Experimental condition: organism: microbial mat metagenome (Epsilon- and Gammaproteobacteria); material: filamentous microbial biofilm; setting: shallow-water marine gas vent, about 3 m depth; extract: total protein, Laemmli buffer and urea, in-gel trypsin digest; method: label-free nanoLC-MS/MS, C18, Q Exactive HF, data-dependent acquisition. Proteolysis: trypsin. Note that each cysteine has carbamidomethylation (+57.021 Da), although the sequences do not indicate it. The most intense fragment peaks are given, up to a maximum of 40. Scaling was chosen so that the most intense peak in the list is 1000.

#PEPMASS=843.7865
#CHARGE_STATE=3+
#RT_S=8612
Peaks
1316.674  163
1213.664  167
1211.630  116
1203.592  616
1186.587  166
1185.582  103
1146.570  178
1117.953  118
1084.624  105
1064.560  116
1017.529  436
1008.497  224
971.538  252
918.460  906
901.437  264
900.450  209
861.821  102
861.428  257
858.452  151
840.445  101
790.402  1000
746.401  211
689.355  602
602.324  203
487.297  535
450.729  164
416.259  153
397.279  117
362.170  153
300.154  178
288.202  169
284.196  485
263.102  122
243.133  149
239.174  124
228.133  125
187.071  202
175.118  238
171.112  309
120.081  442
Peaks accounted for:
y7	790.402
y8	918.460
y11	1203.592
y6	689.355
y4	487.297
b3	284.196
y9	1017.529
b2	171.112
y8-NH3	901.437
b10	971.538
y1	175.118
y8-H2O	900.450
y5	602.324
GE internal	187.071
ELG internal	300.154
y10	1146.570
y2	288.202
b12	1213.664
y8-H2O^2	450.729
y12	1316.674
y3	416.259
b9	858.452
EL internal	243.133
VQ internal	228.133
b4	397.279
b11	1084.624
y11-H2O	1185.582
b9-H2O	840.445
Hits:
  VAILSTGSELLELGEVQTSDAQIR (prob. 99%)
Mods: none; Elemental formula: C108H185N29O40; Intensity explained: 79%; Bond coverage: 18 of 23; Neutral mass: 2528.338 Da